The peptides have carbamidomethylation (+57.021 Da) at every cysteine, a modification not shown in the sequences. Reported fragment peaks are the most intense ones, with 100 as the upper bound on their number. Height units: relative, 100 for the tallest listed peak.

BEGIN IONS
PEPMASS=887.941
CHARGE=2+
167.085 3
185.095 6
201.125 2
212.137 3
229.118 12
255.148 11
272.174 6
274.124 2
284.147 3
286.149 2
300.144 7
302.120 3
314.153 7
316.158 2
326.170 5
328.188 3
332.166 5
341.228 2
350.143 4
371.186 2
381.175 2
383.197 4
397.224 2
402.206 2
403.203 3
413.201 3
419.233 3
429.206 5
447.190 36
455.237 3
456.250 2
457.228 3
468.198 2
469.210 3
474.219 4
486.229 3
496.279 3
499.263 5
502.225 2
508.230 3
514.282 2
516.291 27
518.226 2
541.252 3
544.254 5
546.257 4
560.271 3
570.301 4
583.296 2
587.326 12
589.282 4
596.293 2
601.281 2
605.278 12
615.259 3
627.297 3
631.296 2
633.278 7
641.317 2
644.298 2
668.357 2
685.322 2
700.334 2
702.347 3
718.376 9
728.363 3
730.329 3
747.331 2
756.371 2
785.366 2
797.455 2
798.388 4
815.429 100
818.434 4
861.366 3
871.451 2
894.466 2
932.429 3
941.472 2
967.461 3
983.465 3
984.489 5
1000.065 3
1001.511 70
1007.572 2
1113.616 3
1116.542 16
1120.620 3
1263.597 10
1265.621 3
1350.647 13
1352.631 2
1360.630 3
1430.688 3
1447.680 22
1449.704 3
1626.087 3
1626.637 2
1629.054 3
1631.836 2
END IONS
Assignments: 272.174 = y2; 419.233 = y3; 516.291 = y4; 587.326 = y5; 718.376 = y6; 815.429 = y7; 1001.511 = y8; 1116.542 = y9; 1263.597 = y10; 1350.647 = y11; 1447.680 = y12; 229.118 = b2; 328.188 = b3; 255.148 = y2-17; 402.206 = y3-17; 499.263 = y4-17; 570.301 = y5-17; 798.388 = y7-17; 984.489 = y8-17; 1430.688 = y12-17; 641.317 = b6-18; 756.371 = b7-18; 201.125 = a2; 167.085 = internal PS-18; 185.095 = internal PS; 274.124 = internal DW-28; 300.144 = internal PMA; 302.120 = internal DW; 314.153 = internal PSF-18; 332.166 = internal PSF; 447.190 = internal PSFD; 544.254 = internal PMAPF; 633.278 = internal PSFDW; 730.329 = internal PSFDWP
Hits:
* LDVPSFDWPMAPFPR (confidence 99%)
Mods: none; Chemical formula: C85H119N19O21S; Theoretical neutral mass: 1773.8549 Da; Explained intensity: 69%; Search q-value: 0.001

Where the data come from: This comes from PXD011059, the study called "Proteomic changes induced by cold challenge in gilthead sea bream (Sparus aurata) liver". Sample from Sparus aurata. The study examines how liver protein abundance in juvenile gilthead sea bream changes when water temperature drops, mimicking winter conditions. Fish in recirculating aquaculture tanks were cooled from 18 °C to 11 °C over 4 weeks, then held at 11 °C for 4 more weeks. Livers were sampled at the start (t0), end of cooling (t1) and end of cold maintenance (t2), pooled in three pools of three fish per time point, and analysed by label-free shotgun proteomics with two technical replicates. Proteins were cut into peptides with trypsin. The instrument was Q-Tof Ultima.